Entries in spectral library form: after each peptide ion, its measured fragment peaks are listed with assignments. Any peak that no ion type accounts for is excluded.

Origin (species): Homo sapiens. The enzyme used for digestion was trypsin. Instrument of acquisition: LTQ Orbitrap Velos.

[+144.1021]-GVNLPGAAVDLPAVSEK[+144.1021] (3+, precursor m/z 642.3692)
102.055: 36 (Imm-E)
141.102: 147 (internal PA-CO)
143.118: 54 (internal AV-CO)
145.108: 196 (cleaved tag)
169.097: 272 (internal PA)
171.114: 37 (internal AV)
187.108: 53 (internal VS)
226.117: 78 (internal PGA)
268.165: 61 (internal LPG)
282.180: 35 (internal LPA)
286.140: 118 (internal AVD)
291.215: 784 (y1)
297.157: 68 (internal PGAA)
301.198: 64 (b2)
387.727: 247 (y6^2)
396.224: 32 (internal PGAAV)
402.249: 82 (y2-H2O)
415.242: 364 (b3)
420.256: 149 (y2)
500.332: 233 (a4)
507.290: 612 (y3)
511.251: 232 (internal PGAAVD)
528.326: 918 (b4)
606.359: 369 (y4)
677.396: 235 (y5)
682.401: 352 (b6)
753.439: 391 (b7)
774.449: 999 (y6)
824.479: 389 (b8)
887.531: 55 (y7)
1002.565: 69 (y8)
1038.580: 97 (b10)
Reliability: 0.99

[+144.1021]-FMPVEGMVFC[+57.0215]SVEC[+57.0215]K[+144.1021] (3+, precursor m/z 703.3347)
102.055: 54 (Imm-E)
104.053: 269 (Imm-M)
120.081: 755 (Imm-F)
133.043: 143 (Imm-C(cam))
145.108: 287 (cleaved tag)
169.133: 68 (internal PV-CO)
197.129: 57 (internal PV)
291.215: 827 (y1)
292.178: 73 (b1)
308.106: 82 (internal FC[+57.0215])
374.694: 100 (y5-H2O^2)
383.193: 78 (internal PVEG)
423.219: 353 (b2)
451.246: 659 (y2)
514.233: 82 (internal PVEGM)
562.279: 321 (y3-H2O)
580.289: 608 (y3)
591.345: 50 (a4)
619.339: 302 (b4)
679.358: 274 (y4)
748.380: 210 (b5)
766.389: 594 (y5)
805.403: 999 (b6)
908.447: 100 (a7)
926.419: 197 (y6)
936.439: 370 (b7)
1035.520: 62 (b8)
1073.489: 85 (y7)
Reliability: 0.99

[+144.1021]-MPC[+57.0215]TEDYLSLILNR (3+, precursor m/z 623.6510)
136.076: 999 (Imm-Y)
137.077: 95 (Imm-Y isotope)
158.092: 75 (y1-NH3)
175.119: 276 (y1)
272.136: 183 (y2-NH3)
289.161: 99 (y2)
314.207: 58 (internal LSL)
402.245: 255 (y3)
515.330: 634 (y4)
533.230: 162 (b3)
603.210: 191 (internal PC[+57.0215]TED)
628.414: 391 (y5)
715.446: 778 (y6)
828.531: 187 (y7)
878.353: 600 (b6)
Reliability: 0.99